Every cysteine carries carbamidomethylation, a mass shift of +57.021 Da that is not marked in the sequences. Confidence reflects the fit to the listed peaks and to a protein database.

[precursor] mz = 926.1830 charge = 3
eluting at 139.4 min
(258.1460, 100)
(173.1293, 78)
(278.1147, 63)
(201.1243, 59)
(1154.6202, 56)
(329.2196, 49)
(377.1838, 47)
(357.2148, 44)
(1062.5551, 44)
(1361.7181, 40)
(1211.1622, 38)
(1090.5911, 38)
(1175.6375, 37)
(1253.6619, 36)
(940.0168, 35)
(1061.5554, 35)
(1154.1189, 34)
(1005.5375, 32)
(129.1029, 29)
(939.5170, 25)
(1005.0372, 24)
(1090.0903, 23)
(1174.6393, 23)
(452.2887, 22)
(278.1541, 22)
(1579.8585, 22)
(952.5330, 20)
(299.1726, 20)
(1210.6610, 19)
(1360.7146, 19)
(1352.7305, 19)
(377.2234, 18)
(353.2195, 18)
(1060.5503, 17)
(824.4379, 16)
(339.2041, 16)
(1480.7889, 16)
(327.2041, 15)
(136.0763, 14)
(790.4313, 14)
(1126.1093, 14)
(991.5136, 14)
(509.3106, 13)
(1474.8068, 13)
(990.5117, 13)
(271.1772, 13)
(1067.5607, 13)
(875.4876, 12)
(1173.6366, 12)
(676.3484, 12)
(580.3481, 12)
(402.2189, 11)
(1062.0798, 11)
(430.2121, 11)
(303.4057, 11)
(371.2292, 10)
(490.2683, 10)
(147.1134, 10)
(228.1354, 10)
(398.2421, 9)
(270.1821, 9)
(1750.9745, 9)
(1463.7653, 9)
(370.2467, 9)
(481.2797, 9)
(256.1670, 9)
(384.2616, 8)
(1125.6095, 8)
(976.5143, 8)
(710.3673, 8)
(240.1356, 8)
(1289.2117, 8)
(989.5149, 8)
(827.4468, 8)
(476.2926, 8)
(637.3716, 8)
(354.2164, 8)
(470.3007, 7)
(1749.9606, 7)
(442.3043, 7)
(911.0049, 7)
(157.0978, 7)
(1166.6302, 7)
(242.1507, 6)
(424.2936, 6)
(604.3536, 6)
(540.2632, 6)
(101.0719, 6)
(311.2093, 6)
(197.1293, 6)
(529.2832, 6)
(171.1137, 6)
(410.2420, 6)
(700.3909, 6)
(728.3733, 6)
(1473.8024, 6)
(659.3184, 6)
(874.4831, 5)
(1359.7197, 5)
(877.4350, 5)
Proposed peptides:
1. TVGVLGAGLMGAGIVQVSVDKGYQVVMK: secure
Modified residues: none | Formula: C123H210N32O36S2 | Calculated monoisotopic mass: 2775.5027 Da | Error: +8.8 ppm | Share of listed intensity explained: 66% | Bond coverage: 23 of 27 | Protein match: Trifunctional enzyme subunit alpha, mitochondrial (Mtpalpha, Q9V397)
Annotation: 147.1134 y1 | 278.1541 y2 | 377.2234 y3 | 476.2926 y4 | 604.3536 y5 | 824.4379 y7 | 952.5330 y8 | 1067.5607 y9 | 1166.6302 y10 | 1253.6619 y11 | 1352.7305 y12 | 1480.7889 y13 | 1579.8585 y14 | 790.4313 y14²⁺ | 1749.9606 y16 | 875.4876 y16²⁺ | 911.0049 y17²⁺ | 939.5170 y18²⁺ | 1005.0372 y19²⁺ | 1090.0903 y21²⁺ | 1125.6095 y22²⁺ | 1154.1189 y23²⁺ | 1210.6610 y24²⁺ | 201.1243 b2 | 258.1460 b3 | 357.2148 b4 | 470.3007 b5 | 129.1029 y1-H2O | 1463.7653 y13-NH3 | 240.1356 b3-H2O | 339.2041 b4-H2O | 452.2887 b5-H2O | 509.3106 b6-H2O | 580.3481 b7-H2O | 637.3716 b8-H2O | 173.1293 a2 | 329.2196 a4 | 442.3043 a5 | 157.0978 int(VG) | 171.1137 int(LG) | 228.1354 int(VQ) | 242.1507 int(LGA) | 256.1670 int(VGV) | 270.1821 int(GVL) | 299.1726 int(LGAG) | 327.2041 int(VQV) | 398.2421 int(GIVQ) | 490.2683 int(YQVV) | 101.0719 imm(Q) | 136.0763 imm(Y) | 940.0168 y18²⁺ isotope | 1005.5375 y19²⁺ isotope | 1090.5911 y21²⁺ isotope | 1126.1093 y22²⁺ isotope | 1154.6202 y23²⁺ isotope | 1211.1622 y24²⁺ isotope | 1750.9745 y16 isotope

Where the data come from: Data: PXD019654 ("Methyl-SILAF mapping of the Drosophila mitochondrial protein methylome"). Taxonomy: Drosophila melanogaster. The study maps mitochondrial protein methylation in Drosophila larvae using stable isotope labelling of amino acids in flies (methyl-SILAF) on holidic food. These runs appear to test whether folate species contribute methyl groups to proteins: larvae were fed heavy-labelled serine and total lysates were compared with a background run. Proteolysis was carried out with trypsin. These are HCD spectra.